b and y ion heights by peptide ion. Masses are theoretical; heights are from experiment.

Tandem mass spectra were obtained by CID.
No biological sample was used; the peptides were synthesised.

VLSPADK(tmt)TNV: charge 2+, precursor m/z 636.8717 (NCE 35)
213.1598 ... 2.0 = b2
232.1292 ... 1.0 = y2
300.1918 ... 3.0 = b3
333.1768 ... 2.0 = y3
468.2816 ... 3.0 = b5
470.7869 ... 4.0 = b7++
487.2794 ... 100.0 = y7++
521.3107 ... 17.0 = b8++
530.7955 ... 100.0 = y8++
578.3322 ... 88.0 = b9++
583.3086 ... 4.0 = b6
587.3375 ... 44.0 = y9++
690.4348 ... 4.0 = y4
805.4617 ... 5.0 = y5
876.4988 ... 3.0 = y6
940.5665 ... 5.0 = b7
973.5516 ... 13.0 = y7
1041.6141 ... 3.0 = b8
1060.5836 ... 9.0 = y8

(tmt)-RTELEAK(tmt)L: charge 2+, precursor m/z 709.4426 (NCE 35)
345.2234 ... 5.0 = y4++
365.2265 ... 2.0 = b4++
386.2713 ... 14.0 = b1
401.7654 ... 1.0 = y5++
429.7478 ... 3.0 = b5++
465.2663 ... 2.0 = b6++
466.2867 ... 1.0 = y6++
487.3190 ... 8.0 = b2
489.3598 ... 9.0 = y2
516.8105 ... 2.0 = y7++
560.3969 ... 57.0 = y3
616.3616 ... 29.0 = b3
643.8953 ... 100.0 = b7++
689.4395 ... 27.0 = y4
729.4457 ... 5.0 = b4
802.5236 ... 39.0 = y5
858.4882 ... 43.0 = b5
929.5254 ... 6.0 = b6
931.5662 ... 9.0 = y6
1032.6139 ... 29.0 = y7

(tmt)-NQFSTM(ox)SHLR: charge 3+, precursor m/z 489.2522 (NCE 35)
175.1190 ... 12.3 = y1
213.1346 ... 3.5 = y3++
256.6506 ... 3.5 = y4++
288.2030 ... 19.3 = y2
330.1683 ... 14.0 = y5++
344.2131 ... 15.8 = b1
380.6922 ... 21.1 = y6++
424.2082 ... 17.5 = y7++
425.2619 ... 19.3 = y3
472.2717 ... 100.0 = b2
497.7424 ... 3.5 = y8++
512.2939 ... 50.9 = y4
561.7717 ... 3.5 = y9++
589.7767 ... 17.5 = b8++
619.3401 ... 42.1 = b3
646.3188 ... 24.6 = b9++
659.3293 ... 26.3 = y5
706.3721 ... 19.3 = b4
760.3770 ... 24.6 = y6
807.4199 ... 8.8 = b5
847.4091 ... 17.5 = y7
1041.4873 ... 1.8 = b7

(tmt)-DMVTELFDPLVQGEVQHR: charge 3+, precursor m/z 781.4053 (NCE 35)
312.1779 ... 7.1 = y2
345.1971 ... 3.6 = b1
427.2174 ... 7.1 = y7++
440.2365 ... 10.7 = y3
476.2376 ... 3.6 = b2
476.7516 ... 14.3 = y8++
539.3049 ... 21.4 = y4
575.3060 ... 17.9 = b3
581.8200 ... 100.0 = y10++
639.3335 ... 60.7 = y11++
668.3475 ... 32.2 = y5
676.3537 ... 14.3 = b4
712.8677 ... 14.3 = y12++
725.3689 ... 92.9 = y6
769.4097 ... 17.9 = y13++
805.3963 ... 46.4 = b5
833.9310 ... 7.1 = y14++
853.4275 ... 71.4 = y7
884.4548 ... 10.7 = y15++
918.4804 ... 28.6 = b6
933.9891 ... 3.6 = y16++
952.4959 ... 35.7 = y8
999.5093 ... 14.3 = y17++
1065.5800 ... 28.6 = y9
1084.5483 ... 32.2 = b17++
1162.6327 ... 28.6 = y10
1180.5757 ... 92.9 = b8
1277.6597 ... 7.1 = y11
1390.7125 ... 10.7 = b10
1489.7810 ... 7.1 = b11

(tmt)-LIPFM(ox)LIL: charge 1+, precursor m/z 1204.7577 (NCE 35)
343.2543 ... 5.0 = b1
456.3383 ... 21.0 = b2
505.3054 ... 7.0 = y4
700.4595 ... 6.0 = b4
749.4266 ... 15.0 = y6
847.4949 ... 12.0 = b5
862.5107 ... 21.0 = y7
960.5790 ... 80.0 = b6
1073.6631 ... 100.0 = b7

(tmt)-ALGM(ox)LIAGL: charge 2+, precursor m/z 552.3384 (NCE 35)
189.1234 ... 7.5 = y2
260.1605 ... 35.0 = y3
373.2445 ... 7.5 = y4
486.3286 ... 10.0 = y5
618.3483 ... 5.0 = b4
731.4323 ... 25.0 = b5
844.5164 ... 100.0 = b6
915.5535 ... 22.5 = b7
972.5750 ... 22.5 = b8

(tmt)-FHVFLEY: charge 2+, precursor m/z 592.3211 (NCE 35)
311.1237 ... 2.0 = y2
380.7208 ... 24.0 = b4++
424.2078 ... 3.0 = y3
437.2628 ... 24.0 = b5++
501.7841 ... 100.0 = b6++
514.2975 ... 6.0 = b2
571.2762 ... 2.0 = y4
613.3660 ... 12.0 = b3
760.4344 ... 13.0 = b4
873.5184 ... 12.0 = b5